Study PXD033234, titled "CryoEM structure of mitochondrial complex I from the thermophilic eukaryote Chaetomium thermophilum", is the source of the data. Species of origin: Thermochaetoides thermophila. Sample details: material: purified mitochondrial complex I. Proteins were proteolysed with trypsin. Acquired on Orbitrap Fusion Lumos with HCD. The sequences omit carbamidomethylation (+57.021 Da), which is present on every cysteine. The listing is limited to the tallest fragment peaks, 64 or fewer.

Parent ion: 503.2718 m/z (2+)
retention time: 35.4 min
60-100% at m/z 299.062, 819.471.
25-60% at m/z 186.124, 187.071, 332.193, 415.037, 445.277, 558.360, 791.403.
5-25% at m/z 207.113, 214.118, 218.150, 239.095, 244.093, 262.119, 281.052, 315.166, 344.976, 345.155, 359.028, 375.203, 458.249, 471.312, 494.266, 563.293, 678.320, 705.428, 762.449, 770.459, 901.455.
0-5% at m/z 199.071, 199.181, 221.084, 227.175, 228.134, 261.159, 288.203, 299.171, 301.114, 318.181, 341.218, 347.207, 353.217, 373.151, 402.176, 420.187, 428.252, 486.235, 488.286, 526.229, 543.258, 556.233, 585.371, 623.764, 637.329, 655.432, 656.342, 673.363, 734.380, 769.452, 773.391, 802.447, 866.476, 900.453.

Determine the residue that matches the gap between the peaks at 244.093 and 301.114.
Gap: 57.021 | Match: glycine (G) | Residue mass: 57.021

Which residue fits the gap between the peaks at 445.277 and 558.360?
The step is 113.083; leucine or isoleucine (L/I) has residue mass 113.084 and matches it.

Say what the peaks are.
y2 +AK 218.150, y3 +N 332.193, y4 +L 445.277, y5 +L 558.360, y6 +F 705.428, y6++ 353.217, y7 +G 762.449, y8 +G 819.471, b2 +GE 187.071, b3 +G 244.093, b4 +G 301.114, y3-NH3 315.166, y4-NH3 428.252, y8-NH3 802.447, b6-H2O 543.258, b7-H2O 656.342, precursor-H2O++ 494.266, internal LL-CO 199.181, internal LL 227.175, internal LN 228.134, internal FL 261.159, internal GGF 262.119, internal LNA 299.171, internal GFL 318.181, internal LLN 341.218, internal GGFL 375.203, internal FLLN 488.286

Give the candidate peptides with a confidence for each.
GEGGFLLNAK (99%)

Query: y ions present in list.
y2, y3, y4, y5, y6, y7 and y8.

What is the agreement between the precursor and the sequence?
Calculated m/z: 503.2718; error: 0.0 ppm.